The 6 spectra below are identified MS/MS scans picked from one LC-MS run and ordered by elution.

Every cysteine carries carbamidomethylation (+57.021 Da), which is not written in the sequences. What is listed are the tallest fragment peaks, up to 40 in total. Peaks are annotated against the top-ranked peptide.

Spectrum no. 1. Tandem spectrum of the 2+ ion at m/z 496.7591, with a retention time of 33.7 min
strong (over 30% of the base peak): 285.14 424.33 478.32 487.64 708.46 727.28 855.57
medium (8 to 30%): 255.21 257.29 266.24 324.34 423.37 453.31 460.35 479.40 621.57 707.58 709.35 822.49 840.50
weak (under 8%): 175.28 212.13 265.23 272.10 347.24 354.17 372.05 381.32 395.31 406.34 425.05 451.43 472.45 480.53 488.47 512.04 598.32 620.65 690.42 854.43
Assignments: y(2)+ +LK(+6.02) (266.24) | y(3)+ +E (395.31) | y(5)+ +PE (621.57) | y(6)+ +S (708.46) | y(7)+ +F (855.57) | b(2)+ +HF (285.14) | b(3)+ +S (372.05) | b(5)+ +PE (598.32) | b(6)+ +E (727.28) | b(7)+ +L (840.50) | y(6)-H2O+ (690.42) | b(3)-H2O+ (354.17) | b(4)-H2O+ (451.43) | b(7)-H2O+ (822.49) | a(2)+ (257.29) | prec-H2O++ (487.64)
Match: HFSPEELK(+6.02) [very high]
Order taken from the database: P4-E5

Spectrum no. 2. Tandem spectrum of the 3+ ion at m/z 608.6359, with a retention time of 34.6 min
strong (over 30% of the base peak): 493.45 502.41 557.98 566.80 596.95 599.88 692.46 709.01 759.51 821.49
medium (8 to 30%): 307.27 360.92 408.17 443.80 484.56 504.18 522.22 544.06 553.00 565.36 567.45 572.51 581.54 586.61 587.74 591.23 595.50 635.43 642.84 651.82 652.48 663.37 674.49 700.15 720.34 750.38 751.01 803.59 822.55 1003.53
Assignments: y(3)+ +PGK(+6.02) (307.27) | y(4)+ +T (408.17) | y(5)+ +N (522.22) | y(6)+ +L (635.43) | y(7)+ +G (692.46) | y(8)+ +E (821.49) | y(11)++ +PSV (553.00) | y(12)++ +G (581.54) | b(7)+ (663.37) | b(8)+ +G (720.34) | b(8)++ (360.92) | b(11)+ +PSV (1003.53) | b(11)++ (502.41) | b(12)++ +E (566.80) | b(13)++ +G (595.50) | b(14)++ +L (651.82) | b(15)++ +N (709.01) | b(16)++ +T (759.51) | y(12)-H2O++ (572.51) | b(10)-H2O++ (443.80) | b(11)-H2O++ (493.45) | b(12)-H2O++ (557.98) | b(14)-H2O++ (642.84) | y(8)+ isotope (822.55)
Match: HEGGPGQGPSVEGLNTPGK(+6.02) [very high]
Order taken from the database: H1-Q7, P9-V11, P17-K19

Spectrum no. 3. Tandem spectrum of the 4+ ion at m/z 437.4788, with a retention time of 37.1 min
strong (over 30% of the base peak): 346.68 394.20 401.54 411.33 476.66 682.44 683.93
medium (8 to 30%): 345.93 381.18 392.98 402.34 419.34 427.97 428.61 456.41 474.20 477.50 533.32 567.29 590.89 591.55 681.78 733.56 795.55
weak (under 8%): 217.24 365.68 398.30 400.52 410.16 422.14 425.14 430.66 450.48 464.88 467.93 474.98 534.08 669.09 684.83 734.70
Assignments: y(3)+ +VEK(+6.02) (381.18) | y(4)+ +W (567.29) | y(5)+ +D (682.44) | y(6)+ +I (795.55) | b(6)++ (411.33) | b(7)++ +M (476.66) | b(8)++ +I (533.32) | b(9)++ +D (590.89) | b(9)+++ (394.20) | b(10)++ +W (683.93) | b(10)+++ (456.41) | b(11)++ +V (733.56)
Match: R(+6.02)K(+6.02)EEEHMIDWVEK(+6.02) [very high]
Order taken from the database: R1-H6, E12-K13

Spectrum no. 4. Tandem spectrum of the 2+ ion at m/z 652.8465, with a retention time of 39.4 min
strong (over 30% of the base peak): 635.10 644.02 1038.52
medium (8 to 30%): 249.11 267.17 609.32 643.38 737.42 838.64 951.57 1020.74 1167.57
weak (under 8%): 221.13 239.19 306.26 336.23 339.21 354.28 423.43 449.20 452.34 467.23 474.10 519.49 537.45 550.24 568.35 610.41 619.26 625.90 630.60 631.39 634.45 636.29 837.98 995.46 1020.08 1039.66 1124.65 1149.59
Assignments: y(4)+ (537.45) | y(6)+ +SL (737.42) | y(7)+ +T (838.64) | y(8)+ +L (951.57) | y(9)+ +S (1038.52) | y(10)+ +E (1167.57) | b(2)+ +HE (267.17) | b(3)+ +S (354.28) | b(4)+ +L (467.23) | b(5)+ +T (568.35) | b(9)+ (995.46) | b(10)+ +E (1124.65) | y(9)-H2O+ (1020.74) | y(10)-H2O+ (1149.59) | b(2)-H2O+ (249.11) | b(3)-H2O+ (336.23) | b(4)-H2O+ (449.20) | b(5)-H2O+ (550.24) | a(2)+ (239.19) | prec-H2O++ (644.02) | y(9)+ isotope (1039.66)
Match: HESLTSLNLER(+6.02) [very high]
Order taken from the database: S6-L7, N8-L9

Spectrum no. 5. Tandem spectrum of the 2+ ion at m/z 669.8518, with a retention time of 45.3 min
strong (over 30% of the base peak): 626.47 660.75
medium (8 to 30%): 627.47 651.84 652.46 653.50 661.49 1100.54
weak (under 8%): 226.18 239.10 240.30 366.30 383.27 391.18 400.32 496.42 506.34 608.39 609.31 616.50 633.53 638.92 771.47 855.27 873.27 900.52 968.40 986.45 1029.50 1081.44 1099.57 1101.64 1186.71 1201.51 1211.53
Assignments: y(9)+ (1029.50) | y(10)+ +A (1100.54) | y(11)+ +T (1201.51) | b(2)+ +HT (239.10) | b(9)+ (986.45) | b(10)+ +L (1099.57) | y(9)-H2O++ (506.34) | b(9)-H2O+ (968.40) | prec-H2O++ (660.75) | y(10)+ isotope (1101.64)
Match: HTAEEYAALLSK(+6.02) [very high]
Order taken from the database: E4-L9, S11-K12

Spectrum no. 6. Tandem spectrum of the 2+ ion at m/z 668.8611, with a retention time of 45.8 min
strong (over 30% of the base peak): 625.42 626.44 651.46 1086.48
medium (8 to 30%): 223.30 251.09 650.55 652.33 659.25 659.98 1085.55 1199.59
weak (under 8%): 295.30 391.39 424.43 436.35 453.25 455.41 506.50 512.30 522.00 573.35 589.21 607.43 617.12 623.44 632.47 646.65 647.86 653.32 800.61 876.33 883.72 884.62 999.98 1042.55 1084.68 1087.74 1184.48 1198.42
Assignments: y(3)+ +AAK(+6.02) (295.30) | y(4)+ +E (424.43) | y(8)+ (884.62) | y(10)+ +SD (1086.48) | y(11)+ +I (1199.59) | b(2)+ +HI (251.09) | b(4)+ +SD (453.25) | b(7)+ +TVF (800.61) | b(9)+ +LE (1042.55) | b(11)+ +AA (1184.48) | a(2)+ (223.30) | a(10)+ (1085.55) | prec-H2O++ (659.98)
Match: HISDTVFLEAAK(+6.02) [very high]
Order taken from the database: S3-D4, T5-F7

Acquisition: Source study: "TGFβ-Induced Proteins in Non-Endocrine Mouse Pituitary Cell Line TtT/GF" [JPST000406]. Sample organism: Mus musculus. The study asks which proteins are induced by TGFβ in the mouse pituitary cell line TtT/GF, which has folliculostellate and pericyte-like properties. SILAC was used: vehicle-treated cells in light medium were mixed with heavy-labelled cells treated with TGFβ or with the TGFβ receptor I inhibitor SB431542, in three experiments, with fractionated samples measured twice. Conditions of this sample: strain: TtT/GF; material: cultured cells; silac mix: vehicle (light) and TGFβ (heavy); fraction: fraction 6. The protease here was trypsin. MS used: LTQ Orbitrap. Fragment masses are of low resolution, good to about 0.5 m/z.